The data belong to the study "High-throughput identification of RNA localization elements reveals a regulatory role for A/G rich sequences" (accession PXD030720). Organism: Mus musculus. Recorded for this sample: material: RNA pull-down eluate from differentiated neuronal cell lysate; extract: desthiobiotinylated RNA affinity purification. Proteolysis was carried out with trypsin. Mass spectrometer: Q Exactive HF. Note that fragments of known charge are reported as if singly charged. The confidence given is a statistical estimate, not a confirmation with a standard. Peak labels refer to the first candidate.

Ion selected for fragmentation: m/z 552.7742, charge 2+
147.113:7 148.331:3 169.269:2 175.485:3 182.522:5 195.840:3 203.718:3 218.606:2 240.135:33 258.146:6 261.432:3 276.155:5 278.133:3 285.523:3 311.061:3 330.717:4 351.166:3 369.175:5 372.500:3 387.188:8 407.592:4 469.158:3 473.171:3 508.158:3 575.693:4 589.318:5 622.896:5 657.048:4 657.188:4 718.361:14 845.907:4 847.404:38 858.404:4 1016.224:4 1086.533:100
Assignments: y1 147.113; y2 276.155; y5 589.318; y6 718.361; y7 847.404; b2 258.146; b3 387.188; b2-H2O 240.135; b3-H2O 369.175
Possible sequences:
1. EKEEALEEK 99%
Modifications: none; Elemental formula: C46H77N11O20; Monoisotopic mass: 1103.5346 Da; Explained intensity: 39%; Bond coverage: 5 of 8; Precursor neutral mass: 1103.534 Da; Order not fixed by the main ion series: E1-K2, A5-E7